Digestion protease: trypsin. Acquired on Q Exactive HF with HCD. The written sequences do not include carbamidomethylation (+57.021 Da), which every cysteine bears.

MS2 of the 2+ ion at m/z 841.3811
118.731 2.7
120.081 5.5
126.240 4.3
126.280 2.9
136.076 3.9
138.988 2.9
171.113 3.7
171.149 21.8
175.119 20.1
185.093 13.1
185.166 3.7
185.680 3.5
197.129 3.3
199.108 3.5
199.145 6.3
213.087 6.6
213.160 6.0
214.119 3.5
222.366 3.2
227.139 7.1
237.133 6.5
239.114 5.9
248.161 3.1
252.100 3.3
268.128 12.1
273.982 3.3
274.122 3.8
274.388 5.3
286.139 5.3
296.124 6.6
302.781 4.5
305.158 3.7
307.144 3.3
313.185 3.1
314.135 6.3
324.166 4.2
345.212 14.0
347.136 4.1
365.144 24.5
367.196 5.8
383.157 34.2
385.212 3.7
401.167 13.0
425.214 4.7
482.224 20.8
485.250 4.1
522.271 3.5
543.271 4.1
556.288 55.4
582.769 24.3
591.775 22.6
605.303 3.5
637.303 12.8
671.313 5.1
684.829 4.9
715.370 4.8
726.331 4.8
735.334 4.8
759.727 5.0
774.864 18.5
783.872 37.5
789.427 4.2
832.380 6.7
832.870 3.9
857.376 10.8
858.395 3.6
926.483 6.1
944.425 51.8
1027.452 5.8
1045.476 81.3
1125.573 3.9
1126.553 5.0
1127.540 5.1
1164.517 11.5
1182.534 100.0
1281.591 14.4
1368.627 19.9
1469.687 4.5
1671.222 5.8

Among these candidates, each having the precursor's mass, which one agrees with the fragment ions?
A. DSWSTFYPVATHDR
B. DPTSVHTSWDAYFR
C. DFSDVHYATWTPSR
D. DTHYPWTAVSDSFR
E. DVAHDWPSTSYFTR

B, sequence DPTSVHTSWDAYFR.

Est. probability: 0.99
Interpreted peaks: 120.081 [F immonium]; 136.076 [Y immonium]; 171.113 [internal-PT-CO]; 175.119 [y1]; 185.093 [a2]; 199.108 [internal-PT]; 213.087 [b2]; 237.133 [internal-VH]; 239.114 [internal-HT]; 286.139 [a3]; 296.124 [b3-H2O]; 305.158 [y2-NH3]; 314.135 [b3]; 324.166 [internal-SVH]; 383.157 [b4-H2O]; 401.167 [b4]; 425.214 [internal-TSVH]; 482.224 [b5-H2O]; 485.250 [y3]; 522.271 [internal-PTSVH]; 556.288 [y4]; 582.769 [y9-H2O²⁺]; 591.775 [y9²⁺]; 637.303 [b6]; 671.313 [y5]; 684.829 [y11²⁺]; 726.331 [y12-H2O²⁺]; 735.334 [y12²⁺]; 774.864 [y13-H2O²⁺]; 783.872 [y13²⁺]; 832.380 [precursor-H2O²⁺]; 832.870 [precursor-NH3²⁺]; 944.425 [y7]; 1027.452 [y8-H2O]; 1045.476 [y8]; 1164.517 [y9-H2O]; 1182.534 [y9]; 1281.591 [y10]; 1368.627 [y11]; 1469.687 [y12]